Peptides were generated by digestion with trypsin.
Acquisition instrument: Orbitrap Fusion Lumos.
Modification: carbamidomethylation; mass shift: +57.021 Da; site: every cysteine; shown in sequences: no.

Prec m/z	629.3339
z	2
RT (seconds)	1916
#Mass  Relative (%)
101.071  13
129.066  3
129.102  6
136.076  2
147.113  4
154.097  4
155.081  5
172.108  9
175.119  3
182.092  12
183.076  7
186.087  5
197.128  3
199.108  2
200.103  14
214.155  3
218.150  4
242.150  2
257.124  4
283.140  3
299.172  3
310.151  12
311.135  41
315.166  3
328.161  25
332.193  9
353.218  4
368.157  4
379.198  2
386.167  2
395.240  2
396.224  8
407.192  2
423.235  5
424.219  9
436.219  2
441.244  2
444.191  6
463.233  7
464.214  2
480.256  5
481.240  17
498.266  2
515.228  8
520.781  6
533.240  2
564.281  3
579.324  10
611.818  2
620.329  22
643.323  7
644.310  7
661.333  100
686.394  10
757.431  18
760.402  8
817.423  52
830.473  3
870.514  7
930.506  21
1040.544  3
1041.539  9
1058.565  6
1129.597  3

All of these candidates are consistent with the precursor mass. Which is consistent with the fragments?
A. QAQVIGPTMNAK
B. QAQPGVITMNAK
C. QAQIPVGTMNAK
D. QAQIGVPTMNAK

D fits best.

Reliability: 99%
Fragment assignments: y(1) 147.113 | y(2) 218.150 | y(3) 332.193 | y(4) 463.233 | y(5) 564.281 | y(6) 661.333 | y(7) 760.402 | y(8) 817.423 | y(9) 930.506 | y(10) 1058.565 | y(11) 1129.597 | b(2) 200.103 | b(3) 328.161 | b(4) 441.244 | b(5) 498.266 | y(1)-18 129.102 | y(3)-17 315.166 | y(6)-18 643.323 | y(6)-17 644.310 | y(10)-17 1041.539 | y(10)-18(2+) 520.781 | b(2)-18 182.092 | b(2)-17 183.076 | b(3)-18 310.151 | b(3)-17 311.135 | b(4)-18 423.235 | b(4)-17 424.219 | b(5)-18 480.256 | b(5)-17 481.240 | b(6)-18 579.324 | a(1) 101.071 | a(2) 172.108 | parent-18(2+) 620.329 | internal NA 186.087 | internal VP 197.128 | internal PT 199.108 | internal QI-28 214.155 | internal QI 242.150 | internal QIG 299.172 | internal PTMN 444.191 | internal PTMNA 515.228
Probable co-eluting peptide: EAGQIAGLNVQR, charge 2, m/z 628.34; its peaks: y(1) 175.119 | b(4) 386.167 | y(6) 686.394 | y(7) 757.431 | y(8) 870.514